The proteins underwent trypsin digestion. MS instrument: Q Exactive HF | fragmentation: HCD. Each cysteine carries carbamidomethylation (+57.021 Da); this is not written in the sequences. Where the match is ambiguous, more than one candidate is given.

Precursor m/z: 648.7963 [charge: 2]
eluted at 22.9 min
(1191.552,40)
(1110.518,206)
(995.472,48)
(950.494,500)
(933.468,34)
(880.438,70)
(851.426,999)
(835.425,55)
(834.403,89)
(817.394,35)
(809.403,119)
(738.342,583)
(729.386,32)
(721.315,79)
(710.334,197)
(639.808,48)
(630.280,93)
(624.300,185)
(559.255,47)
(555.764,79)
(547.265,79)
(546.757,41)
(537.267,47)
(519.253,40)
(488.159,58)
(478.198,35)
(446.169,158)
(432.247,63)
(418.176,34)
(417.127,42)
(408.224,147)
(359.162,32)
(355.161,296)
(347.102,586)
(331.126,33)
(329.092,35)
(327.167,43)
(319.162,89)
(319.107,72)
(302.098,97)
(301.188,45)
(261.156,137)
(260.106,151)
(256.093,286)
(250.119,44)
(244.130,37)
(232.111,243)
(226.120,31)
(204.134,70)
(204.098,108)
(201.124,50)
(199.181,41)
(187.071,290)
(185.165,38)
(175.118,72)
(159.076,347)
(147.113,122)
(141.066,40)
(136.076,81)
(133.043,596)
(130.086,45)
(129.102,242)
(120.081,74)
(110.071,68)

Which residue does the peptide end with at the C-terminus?
Lysine, K.

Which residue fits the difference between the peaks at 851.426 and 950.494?
The distance between the peaks is 99.068, which fits the residue mass of valine (V), 99.068.

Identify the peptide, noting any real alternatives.
  DACVINSEFNK (very high)

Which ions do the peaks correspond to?
Imm-F	120.081
y1-H2O	129.102
y1-NH3	130.086
Imm-C(cam)	133.043
y1	147.113
a2	159.076
b2	187.071
CV-CO internal	232.111
y2-NH3	244.130
CV internal	260.106
y2	261.156
a3	319.107
b3-H2O	329.092
NSE internal	331.126
b3	347.102
y3	408.224
a4	418.176
b4	446.169
y4-H2O	519.253
y4	537.267
y9-H2O++	546.757
y9++	555.764
b5	559.255
y5	624.300
y6-NH3	721.315
y6	738.342
y7-NH3	834.403
y7	851.426
y8-NH3	933.468
y8	950.494
y9	1110.518

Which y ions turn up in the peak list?
y1, y2, y3, y4, y5, y6, y7, y8 and y9.

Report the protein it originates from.
Transmembrane 9 superfamily member (tm9sf5, A0A8D3AV47), residues 181 to 191; number of other genes with the same peptide: 2.